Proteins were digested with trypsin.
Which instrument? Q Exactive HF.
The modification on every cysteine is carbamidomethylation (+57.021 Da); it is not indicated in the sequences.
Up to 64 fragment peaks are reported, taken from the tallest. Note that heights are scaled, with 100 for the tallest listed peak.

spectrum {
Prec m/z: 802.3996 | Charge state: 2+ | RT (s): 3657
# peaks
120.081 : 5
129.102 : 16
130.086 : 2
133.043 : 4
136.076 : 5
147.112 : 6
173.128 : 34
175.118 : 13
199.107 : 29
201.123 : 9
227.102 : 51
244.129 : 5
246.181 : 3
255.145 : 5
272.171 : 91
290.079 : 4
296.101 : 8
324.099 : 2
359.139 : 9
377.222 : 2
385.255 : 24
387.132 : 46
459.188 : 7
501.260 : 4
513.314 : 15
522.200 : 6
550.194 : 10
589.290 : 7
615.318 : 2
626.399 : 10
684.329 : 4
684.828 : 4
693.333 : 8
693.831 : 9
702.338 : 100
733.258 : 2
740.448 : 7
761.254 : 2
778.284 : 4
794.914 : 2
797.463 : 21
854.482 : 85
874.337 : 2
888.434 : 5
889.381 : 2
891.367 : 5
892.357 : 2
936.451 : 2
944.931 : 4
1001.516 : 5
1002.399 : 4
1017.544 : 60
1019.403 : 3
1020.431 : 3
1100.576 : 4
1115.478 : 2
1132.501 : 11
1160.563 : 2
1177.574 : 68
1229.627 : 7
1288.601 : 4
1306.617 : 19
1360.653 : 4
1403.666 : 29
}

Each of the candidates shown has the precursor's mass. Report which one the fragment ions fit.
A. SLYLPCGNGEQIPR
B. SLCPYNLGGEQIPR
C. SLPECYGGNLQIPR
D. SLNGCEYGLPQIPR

Candidate C: SLPECYGGNLQIPR. Count of matched b and y ions: 7 for A, 7 for B, 14 for C and 7 for D.

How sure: confident, 99%
Peaks accounted for:
175.118	y1
272.171	y2
385.255	y3
513.314	y4
626.399	y5
797.463	y7
854.482	y8
1017.544	y9
1177.574	y10
589.290	y10++
1306.617	y11
1403.666	y12
702.338	y12++
201.123	b2
255.145	y2-NH3
1288.601	y11-H2O
693.333	y12-H2O++
693.831	y12-NH3++
173.128	a2
199.107	int(PE-CO)
227.102	int(PE)
290.079	int(EC)
324.099	int(CY)
387.132	int(PEC)
550.194	int(PECY)
133.043	imm(C(cam))
136.076	imm(Y)